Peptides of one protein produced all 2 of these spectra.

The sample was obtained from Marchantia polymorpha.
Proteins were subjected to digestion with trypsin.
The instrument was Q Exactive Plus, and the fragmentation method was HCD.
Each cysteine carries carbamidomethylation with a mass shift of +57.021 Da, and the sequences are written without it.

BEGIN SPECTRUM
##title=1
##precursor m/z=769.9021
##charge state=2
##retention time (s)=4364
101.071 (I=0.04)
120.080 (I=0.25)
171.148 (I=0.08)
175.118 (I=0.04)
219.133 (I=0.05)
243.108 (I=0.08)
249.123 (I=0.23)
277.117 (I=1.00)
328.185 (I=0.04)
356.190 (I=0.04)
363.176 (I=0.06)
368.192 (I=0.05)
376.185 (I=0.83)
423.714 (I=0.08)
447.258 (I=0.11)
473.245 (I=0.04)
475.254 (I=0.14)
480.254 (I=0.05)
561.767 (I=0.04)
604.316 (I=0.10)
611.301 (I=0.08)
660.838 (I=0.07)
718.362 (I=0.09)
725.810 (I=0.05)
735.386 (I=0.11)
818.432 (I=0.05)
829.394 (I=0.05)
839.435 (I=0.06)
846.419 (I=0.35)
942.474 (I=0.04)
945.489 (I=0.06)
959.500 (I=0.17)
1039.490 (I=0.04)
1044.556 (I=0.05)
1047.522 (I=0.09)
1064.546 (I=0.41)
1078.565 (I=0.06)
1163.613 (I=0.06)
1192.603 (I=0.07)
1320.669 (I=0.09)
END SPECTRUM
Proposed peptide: FEVVPQHIQNQIS 0.99
Explained peaks: [(219.133, "y2"), (839.435, "y7"), (1064.546, "y9"), (1163.613, "y10"), (277.117, "b2"), (376.185, "b3"), (475.254, "b4"), (1078.565, "b9"), (1192.603, "b10"), (1320.669, "b11"), (660.838, "b11++"), (1047.522, "y9-NH3"), (249.123, "a2"), (447.258, "a4"), (243.108, "internal QN"), (328.185, "internal EVV"), (356.190, "internal IQN"), (363.176, "internal PQH"), (604.316, "internal PQHIQ"), (718.362, "internal PQHIQN"), (101.071, "imm Q"), (120.080, "imm F")]

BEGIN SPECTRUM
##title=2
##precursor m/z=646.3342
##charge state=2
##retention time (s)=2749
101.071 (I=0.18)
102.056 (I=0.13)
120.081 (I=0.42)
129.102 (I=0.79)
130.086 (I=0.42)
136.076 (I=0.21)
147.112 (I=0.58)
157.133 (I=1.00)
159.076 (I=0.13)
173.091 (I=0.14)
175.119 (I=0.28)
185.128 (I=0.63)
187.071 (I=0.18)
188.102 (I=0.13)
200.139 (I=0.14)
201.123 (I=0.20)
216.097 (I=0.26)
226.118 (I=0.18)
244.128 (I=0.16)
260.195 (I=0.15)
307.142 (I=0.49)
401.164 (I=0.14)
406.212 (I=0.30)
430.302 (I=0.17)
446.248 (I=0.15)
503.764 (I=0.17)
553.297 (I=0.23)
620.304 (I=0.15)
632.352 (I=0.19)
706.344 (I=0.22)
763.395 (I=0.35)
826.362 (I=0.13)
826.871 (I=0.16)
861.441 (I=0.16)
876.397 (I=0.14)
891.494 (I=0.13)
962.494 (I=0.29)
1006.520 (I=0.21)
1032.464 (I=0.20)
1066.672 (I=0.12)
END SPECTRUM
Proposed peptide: ADVDKMSN[+0.9840]GLIK 0.98
Explained peaks: [(147.112, "y1"), (260.195, "y2"), (430.302, "y4"), (632.352, "y6"), (763.395, "y7"), (891.494, "y8"), (446.248, "y8++"), (1006.520, "y9"), (503.764, "y9++"), (553.297, "y10++"), (187.071, "b2"), (401.164, "b4"), (1032.464, "b10"), (129.102, "y1-H2O"), (130.086, "y1-NH3"), (159.076, "a2")]

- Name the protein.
  Elongation factor G, chloroplastic (AXG93_4577s1040, A0A176W5Y1).

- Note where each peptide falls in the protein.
  ADVDKMSNGLIK (511-522), FEVVPQHIQNQIS (769-781).

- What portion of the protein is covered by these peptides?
  25 of 790 amino acid residues (3%).